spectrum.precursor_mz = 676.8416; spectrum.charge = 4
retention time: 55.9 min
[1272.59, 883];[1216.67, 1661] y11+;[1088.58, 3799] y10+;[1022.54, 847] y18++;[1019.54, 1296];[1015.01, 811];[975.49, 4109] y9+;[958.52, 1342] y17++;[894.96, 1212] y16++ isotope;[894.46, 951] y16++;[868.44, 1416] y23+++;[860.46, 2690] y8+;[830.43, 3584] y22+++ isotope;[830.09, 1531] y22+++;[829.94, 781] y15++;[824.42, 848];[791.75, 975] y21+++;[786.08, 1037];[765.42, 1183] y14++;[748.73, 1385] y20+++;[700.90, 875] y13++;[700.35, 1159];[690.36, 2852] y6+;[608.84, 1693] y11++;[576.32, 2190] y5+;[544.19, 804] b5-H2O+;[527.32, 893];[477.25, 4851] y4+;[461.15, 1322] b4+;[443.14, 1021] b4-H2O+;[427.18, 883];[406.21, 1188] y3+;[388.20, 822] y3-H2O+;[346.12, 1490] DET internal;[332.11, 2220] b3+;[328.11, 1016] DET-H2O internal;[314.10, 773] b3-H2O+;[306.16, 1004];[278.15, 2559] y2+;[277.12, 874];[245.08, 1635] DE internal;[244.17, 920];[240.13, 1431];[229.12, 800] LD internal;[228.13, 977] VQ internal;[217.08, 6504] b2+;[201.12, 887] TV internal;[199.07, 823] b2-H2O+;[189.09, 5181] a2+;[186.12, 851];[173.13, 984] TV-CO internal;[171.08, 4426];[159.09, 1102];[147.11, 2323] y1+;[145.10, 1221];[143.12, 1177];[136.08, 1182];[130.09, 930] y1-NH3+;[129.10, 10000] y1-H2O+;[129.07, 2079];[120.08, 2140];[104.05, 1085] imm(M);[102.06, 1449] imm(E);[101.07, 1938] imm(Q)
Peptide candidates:
#1 TDDETVQKEEEAIKLDGLNVAQMK	99%
PTMs: none; Chemical formula: C113H190N30O44S; Precursor error: +3.7 ppm; Matched intensity: 77%; Bond coverage: 20 of 23; From protein: Endoplasmin-like (LOC116304863, A0A6P8IX34); Location: 51-74; Measured neutral mass: 2703.337 Da; Order not shown by the fragments: T5-V6, A12-I13, G17-L18

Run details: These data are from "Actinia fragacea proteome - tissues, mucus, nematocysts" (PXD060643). Sample origin: Actinia fragacea. Conditions of this sample: extract: SDT buffer protein extract, trypsin digest. Protein digestion was performed with trypsin. Instrument used: Q Exactive HF. Fragmentation used: HCD.